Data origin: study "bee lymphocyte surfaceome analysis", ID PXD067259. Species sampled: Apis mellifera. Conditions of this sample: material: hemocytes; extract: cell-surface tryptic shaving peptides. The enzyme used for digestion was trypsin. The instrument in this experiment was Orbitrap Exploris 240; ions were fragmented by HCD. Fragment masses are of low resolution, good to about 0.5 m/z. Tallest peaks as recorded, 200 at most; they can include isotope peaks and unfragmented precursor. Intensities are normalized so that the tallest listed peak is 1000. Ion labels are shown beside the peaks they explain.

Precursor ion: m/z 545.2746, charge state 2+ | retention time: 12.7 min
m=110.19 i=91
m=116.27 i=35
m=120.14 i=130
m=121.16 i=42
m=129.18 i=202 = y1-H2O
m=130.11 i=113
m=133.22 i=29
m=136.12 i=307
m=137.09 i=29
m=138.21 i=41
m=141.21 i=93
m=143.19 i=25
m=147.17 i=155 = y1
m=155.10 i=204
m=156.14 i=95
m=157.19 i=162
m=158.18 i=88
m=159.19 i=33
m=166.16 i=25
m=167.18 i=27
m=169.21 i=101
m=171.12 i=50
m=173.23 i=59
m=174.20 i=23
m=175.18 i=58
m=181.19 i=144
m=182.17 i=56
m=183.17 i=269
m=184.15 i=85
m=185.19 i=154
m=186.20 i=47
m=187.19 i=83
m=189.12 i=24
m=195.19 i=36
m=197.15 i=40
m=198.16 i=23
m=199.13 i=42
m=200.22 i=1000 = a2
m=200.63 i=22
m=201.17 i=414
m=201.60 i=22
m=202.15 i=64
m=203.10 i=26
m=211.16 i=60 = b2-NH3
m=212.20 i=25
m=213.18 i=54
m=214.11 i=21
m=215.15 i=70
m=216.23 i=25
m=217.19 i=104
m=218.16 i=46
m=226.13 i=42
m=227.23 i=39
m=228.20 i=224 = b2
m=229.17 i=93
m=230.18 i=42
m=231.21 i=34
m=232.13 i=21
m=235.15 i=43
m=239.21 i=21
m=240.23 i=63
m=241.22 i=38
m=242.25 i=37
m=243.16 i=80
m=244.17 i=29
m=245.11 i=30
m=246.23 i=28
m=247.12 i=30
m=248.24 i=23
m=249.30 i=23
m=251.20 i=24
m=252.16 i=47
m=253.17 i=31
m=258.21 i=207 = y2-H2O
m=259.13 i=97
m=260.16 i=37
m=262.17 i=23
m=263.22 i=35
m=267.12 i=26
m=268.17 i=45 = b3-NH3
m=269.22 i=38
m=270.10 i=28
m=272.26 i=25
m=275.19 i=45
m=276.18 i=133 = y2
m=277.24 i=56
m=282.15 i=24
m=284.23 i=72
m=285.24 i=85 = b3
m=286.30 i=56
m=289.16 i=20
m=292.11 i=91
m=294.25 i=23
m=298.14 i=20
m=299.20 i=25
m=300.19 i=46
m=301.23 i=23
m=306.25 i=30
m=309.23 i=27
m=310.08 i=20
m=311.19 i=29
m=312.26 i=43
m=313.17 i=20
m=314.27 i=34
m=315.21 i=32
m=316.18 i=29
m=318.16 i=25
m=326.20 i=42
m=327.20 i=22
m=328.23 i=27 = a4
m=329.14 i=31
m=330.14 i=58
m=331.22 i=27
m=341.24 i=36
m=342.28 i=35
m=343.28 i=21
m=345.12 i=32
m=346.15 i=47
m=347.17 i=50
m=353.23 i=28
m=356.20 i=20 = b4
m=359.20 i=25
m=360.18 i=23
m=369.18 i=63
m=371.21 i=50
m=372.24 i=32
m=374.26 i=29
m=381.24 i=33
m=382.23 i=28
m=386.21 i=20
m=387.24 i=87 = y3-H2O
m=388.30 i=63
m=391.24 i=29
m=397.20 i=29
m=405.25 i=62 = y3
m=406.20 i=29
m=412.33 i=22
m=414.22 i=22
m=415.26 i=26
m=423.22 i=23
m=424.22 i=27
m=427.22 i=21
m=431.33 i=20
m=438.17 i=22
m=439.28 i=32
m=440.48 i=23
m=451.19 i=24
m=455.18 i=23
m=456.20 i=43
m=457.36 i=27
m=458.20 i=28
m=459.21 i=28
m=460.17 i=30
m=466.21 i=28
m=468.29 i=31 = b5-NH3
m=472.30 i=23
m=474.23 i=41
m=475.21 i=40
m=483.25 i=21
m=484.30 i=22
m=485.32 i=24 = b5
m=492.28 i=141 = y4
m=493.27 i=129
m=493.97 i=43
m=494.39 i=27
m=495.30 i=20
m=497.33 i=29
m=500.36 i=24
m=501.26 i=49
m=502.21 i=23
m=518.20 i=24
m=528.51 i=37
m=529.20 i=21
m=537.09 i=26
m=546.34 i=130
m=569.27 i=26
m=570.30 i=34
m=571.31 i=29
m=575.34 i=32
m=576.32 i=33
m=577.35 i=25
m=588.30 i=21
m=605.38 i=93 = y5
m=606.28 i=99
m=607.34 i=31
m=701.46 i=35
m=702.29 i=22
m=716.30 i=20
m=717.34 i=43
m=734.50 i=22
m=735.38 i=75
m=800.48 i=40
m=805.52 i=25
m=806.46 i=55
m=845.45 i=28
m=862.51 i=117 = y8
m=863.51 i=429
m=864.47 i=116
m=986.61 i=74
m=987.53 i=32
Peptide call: NLGAEISEEK
Estimated confidence: 0.99
Also possible: none close
Precursor error: -0.3 ppm | Backbone bonds with an ion: 8 of 9 | Order not shown by the fragments: N1-L2